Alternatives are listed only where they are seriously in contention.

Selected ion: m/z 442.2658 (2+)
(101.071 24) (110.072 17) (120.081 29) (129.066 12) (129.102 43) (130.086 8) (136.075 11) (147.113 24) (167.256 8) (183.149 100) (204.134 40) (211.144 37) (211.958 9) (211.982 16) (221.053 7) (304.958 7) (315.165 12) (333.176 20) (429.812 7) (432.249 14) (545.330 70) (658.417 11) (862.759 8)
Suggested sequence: GAPIIVEGK - firm, 99%
Modified residues: none | Intensity explained: 78% | Bonds covered: 7 of 8 | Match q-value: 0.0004
Matched peaks: 183.149 (int(PI-CO)) | 545.330 (y5+) | 129.102 (y1-H2O+) | 204.134 (y2+) | 211.144 (int(PI)) | 147.113 (y1+) | 101.071 (a2+) | 333.176 (y3+) | 432.249 (y4+) | 315.165 (y3-H2O+) | 129.066 (b2+) | 658.417 (y6+) | 130.086 (y1-NH3+)

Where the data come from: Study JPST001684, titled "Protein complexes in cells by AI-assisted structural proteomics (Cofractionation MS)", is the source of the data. The origin of the sample is Bacillus subtilis subsp. subtilis str. 168. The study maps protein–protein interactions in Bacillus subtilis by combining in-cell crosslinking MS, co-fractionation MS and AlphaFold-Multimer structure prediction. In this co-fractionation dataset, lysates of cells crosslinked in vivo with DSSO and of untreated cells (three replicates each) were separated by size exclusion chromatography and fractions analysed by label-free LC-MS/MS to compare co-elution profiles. Digested with trypsin. Instrument | Q Exactive.